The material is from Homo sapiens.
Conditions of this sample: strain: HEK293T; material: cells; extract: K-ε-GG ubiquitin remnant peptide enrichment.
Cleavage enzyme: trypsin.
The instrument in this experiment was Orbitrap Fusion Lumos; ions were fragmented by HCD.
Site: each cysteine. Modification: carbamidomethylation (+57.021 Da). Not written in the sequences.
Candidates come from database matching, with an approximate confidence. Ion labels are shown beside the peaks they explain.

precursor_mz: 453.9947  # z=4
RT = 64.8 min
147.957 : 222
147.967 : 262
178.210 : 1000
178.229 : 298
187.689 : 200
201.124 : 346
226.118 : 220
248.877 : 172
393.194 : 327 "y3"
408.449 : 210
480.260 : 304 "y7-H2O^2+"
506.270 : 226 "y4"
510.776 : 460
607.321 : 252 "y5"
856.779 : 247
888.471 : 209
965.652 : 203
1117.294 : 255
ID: HQACLLLQK(gg)TLSMR (toss-up, 60%)